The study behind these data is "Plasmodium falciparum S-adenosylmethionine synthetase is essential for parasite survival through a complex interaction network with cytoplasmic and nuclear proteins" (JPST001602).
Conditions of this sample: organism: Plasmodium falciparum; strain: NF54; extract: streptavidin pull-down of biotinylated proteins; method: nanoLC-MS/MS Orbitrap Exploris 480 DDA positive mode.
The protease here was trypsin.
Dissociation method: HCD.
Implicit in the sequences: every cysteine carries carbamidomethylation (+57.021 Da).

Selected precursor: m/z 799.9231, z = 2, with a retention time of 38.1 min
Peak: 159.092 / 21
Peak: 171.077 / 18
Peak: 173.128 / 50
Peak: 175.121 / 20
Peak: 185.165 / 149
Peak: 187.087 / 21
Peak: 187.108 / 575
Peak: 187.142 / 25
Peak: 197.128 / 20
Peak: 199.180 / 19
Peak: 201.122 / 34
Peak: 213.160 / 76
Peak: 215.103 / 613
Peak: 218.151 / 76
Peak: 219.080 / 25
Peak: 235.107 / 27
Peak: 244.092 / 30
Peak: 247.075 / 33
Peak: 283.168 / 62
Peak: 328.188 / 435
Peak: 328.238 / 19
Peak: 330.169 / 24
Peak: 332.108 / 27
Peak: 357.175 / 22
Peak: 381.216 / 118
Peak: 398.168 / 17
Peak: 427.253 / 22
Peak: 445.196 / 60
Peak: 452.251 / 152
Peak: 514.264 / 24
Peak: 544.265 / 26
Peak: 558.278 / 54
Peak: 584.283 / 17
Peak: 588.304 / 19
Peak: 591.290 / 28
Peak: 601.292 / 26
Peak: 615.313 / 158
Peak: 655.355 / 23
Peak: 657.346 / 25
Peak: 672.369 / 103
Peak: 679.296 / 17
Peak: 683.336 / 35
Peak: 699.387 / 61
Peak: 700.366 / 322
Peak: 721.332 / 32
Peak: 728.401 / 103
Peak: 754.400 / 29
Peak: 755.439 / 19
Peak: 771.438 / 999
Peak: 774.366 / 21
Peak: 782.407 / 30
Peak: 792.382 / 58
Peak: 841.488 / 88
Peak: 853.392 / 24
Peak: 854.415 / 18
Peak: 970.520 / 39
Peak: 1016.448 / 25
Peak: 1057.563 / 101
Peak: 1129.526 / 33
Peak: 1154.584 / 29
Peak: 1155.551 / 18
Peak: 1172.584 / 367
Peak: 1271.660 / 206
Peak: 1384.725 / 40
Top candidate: DVLVDSELLYAYAK, probability 99%
Monoisotopic mass: 1597.8239 Da | Mass error: +4.8 ppm | Explained intensity: 59% | Bonds covered: 11 of 13 | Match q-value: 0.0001 | Precursor neutral mass: 1597.832 Da | Residues whose order the peaks leave open: D1-V2, A13-K14
Interpreted peaks:
- 185.165: int(VL-CO)
- 187.108: a2+
- 201.122: y2-NH3+
- 213.160: int(VL)
- 215.103: b2+
- 218.151: y2+
- 235.107: int(YA)
- 328.188: b3+
- 330.169: int(SEL)
- 332.108: int(DSE)
- 381.216: y3+
- 427.253: b4+
- 445.196: int(DSEL)
- 452.251: y4+
- 615.313: y5+
- 728.401: y6+
- 841.488: y7+
- 970.520: y8+
- 1057.563: y9+
- 1154.584: y10-H2O+
- 1155.551: y10-NH3+
- 1172.584: y10+
- 1271.660: y11+
- 1384.725: y12+